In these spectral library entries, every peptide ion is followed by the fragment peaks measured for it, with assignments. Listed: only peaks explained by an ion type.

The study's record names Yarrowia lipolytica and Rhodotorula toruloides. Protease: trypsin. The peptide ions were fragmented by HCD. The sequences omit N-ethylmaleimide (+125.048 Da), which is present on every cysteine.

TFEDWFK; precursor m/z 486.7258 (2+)
120.080	21	F immonium
129.101	9	y1-H2O
147.112	11	y1
159.091	10	W immonium
221.127	100	a2
249.122	17	b2
294.180	14	y2
431.153	7	internal EDW
436.201	8	y6^2
480.260	10	y3
595.287	16	y4
706.319	12	y5-H2O
724.328	89	y5
871.395	28	y6
P(correct): 0.99

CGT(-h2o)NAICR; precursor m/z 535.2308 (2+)
175.118	24	y1
198.086	10	internal T(-h2o)N
201.069	18	a1
286.086	11	b2
384.182	12	y6-NH3^2
392.694	37	y6^2
403.177	42	y2
412.689	12	y7-NH3^2
421.204	39	y7^2
466.141	11	b4-NH3
516.262	56	y3
526.721	100	precursor-NH3^2
587.299	46	y4
684.320	13	y5-NH3
701.346	34	y5
P(correct): 0.90